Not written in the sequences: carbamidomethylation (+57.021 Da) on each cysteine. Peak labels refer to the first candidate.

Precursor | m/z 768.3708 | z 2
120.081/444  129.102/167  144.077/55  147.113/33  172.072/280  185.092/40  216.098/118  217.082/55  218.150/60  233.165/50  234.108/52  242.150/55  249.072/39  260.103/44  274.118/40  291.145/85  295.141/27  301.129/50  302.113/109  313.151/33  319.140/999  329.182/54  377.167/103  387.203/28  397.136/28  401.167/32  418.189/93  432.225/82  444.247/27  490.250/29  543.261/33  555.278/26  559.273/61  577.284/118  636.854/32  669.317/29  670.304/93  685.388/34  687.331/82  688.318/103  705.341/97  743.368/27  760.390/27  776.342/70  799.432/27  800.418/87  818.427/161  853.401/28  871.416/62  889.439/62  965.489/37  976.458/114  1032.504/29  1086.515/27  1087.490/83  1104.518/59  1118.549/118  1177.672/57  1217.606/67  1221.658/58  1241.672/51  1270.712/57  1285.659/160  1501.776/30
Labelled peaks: 234.108 y2+ +QS; 418.189 y4+ +PS; 776.342 y7+ +KDD; 976.458 y9+ +SL; 1104.518 y10+ +Q; 1217.606 y11+ +I; 172.072 b2+ +NG; 319.140 b3+ +F; 432.225 b4+ +I; 1118.549 b10+; 216.098 y2-H2O+; 217.082 y2-NH3+; 401.167 y4-NH3+; 871.416 y8-H2O+; 1086.515 y10-H2O+; 1087.490 y10-NH3+; 301.129 b3-H2O+; 302.113 b3-NH3+; 543.261 b5-NH3+; 743.368 b7-NH3+; 144.077 a2+; 291.145 a3+; 185.092 PS internal; 242.150 IQ internal; 295.141 PSQ-H2O internal; 313.151 PSQ internal; 329.182 IQS internal; 444.247 SLKD internal; 120.081 imm F
Rank 1: NGFIQSLKDDPSQS - 99%
PTMs: none
Error: +0.5 ppm
Intensity explained: 61%
Cleavages seen: 7 of 13
Measured neutral mass: 1534.727 Da

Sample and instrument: The analysed material came from Saccharomyces cerevisiae. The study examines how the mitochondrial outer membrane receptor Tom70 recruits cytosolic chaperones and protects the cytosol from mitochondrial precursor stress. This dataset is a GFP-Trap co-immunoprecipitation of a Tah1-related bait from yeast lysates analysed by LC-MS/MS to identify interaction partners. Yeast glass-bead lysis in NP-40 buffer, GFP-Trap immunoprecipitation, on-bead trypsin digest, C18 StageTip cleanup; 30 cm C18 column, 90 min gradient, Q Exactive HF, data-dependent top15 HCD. The sample: material: cell lysate; extract: GFP-Trap immunoprecipitate. The digesting enzyme was trypsin. MS/MS acquired on Q Exactive HF. Processing: isotope clusters collapsed and converted to charge 1; other peaks left as measured.